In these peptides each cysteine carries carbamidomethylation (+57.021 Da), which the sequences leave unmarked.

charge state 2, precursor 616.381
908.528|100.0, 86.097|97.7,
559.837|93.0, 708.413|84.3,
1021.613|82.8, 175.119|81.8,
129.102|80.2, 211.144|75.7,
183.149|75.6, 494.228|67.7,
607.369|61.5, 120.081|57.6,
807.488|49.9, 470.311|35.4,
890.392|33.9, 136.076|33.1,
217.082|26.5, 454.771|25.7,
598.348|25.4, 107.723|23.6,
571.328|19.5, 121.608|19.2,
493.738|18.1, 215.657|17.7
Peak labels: y1 +R (175.119) | y4 +PVV (470.311) | y5 +H (607.369) | y6 +T (708.413) | y7 +V (807.488) | y8 +T (908.528) | y8^2 (454.771) | y9 +L (1021.613) | y10^2 +P (559.837) | b2 +IP (211.144) | a2 (183.149) | imm. L/I (86.097)
First choice: IPLTVTHPVVR (0.99)
Modifications: none; Formula: C57H98N16O14; Explained intensity: 67%; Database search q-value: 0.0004; Species: Homo sapiens; Observed mass: 1230.747 Da; Termini: one end was not made by the enzyme; Order not shown by the fragments: P8-V10

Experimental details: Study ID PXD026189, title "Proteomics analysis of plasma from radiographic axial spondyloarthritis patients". This sample is of Homo sapiens origin. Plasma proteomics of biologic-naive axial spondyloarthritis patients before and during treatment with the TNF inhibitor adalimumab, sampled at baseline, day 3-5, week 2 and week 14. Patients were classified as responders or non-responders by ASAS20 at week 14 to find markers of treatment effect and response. Sample conditions: material: depleted plasma; treatment: adalimumab; clinical group: axial spondyloarthritis, non-responder. Proteins were cut into peptides with trypsin. The mass spectrometer was Q Exactive HF.